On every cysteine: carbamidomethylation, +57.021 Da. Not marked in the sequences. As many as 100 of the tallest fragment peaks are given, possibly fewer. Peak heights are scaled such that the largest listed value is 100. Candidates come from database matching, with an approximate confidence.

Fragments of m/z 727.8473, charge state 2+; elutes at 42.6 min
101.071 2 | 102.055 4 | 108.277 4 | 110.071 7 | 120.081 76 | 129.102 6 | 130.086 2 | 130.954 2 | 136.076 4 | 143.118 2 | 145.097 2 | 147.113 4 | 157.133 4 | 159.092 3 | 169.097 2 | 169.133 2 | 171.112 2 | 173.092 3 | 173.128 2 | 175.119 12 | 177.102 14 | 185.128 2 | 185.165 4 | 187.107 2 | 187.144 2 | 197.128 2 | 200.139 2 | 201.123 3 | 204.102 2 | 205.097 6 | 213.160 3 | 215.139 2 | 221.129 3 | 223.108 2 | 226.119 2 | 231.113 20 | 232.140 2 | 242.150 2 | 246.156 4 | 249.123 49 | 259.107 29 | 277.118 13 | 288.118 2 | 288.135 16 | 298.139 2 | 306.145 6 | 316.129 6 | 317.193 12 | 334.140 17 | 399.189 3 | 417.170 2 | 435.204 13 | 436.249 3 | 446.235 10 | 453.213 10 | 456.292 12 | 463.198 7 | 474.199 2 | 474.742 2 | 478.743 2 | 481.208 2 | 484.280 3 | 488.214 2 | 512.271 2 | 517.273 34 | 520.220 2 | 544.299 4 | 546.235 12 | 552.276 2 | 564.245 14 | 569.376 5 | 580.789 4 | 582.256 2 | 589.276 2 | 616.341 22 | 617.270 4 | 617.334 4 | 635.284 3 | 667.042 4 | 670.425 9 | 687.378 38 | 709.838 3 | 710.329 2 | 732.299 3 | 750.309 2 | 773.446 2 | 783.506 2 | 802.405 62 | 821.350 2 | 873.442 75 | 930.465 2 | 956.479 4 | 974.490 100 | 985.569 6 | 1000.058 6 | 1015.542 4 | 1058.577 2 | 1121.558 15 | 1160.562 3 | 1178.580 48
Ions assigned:
- 175.119: y1
- 246.156: y2
- 317.193: y3
- 446.235: y4
- 517.273: y5
- 616.341: y6
- 687.378: y7
- 802.405: y8
- 873.442: y9
- 974.490: y10
- 1121.558: y11
- 1178.580: y12
- 277.118: b2
- 334.140: b3
- 481.208: b4
- 582.256: b5
- 956.479: y10-H2O
- 478.743: y10-H2O 2+
- 552.276: y11-H2O 2+
- 1160.562: y12-H2O
- 580.789: y12-H2O 2+
- 259.107: b2-H2O
- 316.129: b3-H2O
- 463.198: b4-H2O
- 564.245: b5-H2O
- 635.284: b6-H2O
- 750.309: b7-H2O
- 821.350: b8-H2O
- 102.055: a1
- 249.123: a2
- 306.145: a3
- 453.213: a4
- 143.118: AV-CO internal
- 145.097: TA-CO internal
- 171.112: AV internal
- 173.092: TA internal
- 177.102: FG-CO internal
- 205.097: FG internal
- 242.150: AVA internal
- 288.118: TAD internal
- 120.081: imm. F
Proposed peptide: EFGFTADAVAEAAR
Posterior probability: 0.99
Calculated monoisotopic mass: 1453.6838 Da | Mass error: -2.5 ppm | Bond coverage: 12 of 13 | Precursor neutral mass: 1453.680 Da

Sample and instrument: Digestion was done with trypsin. Acquired on Orbitrap Exploris 480 with HCD.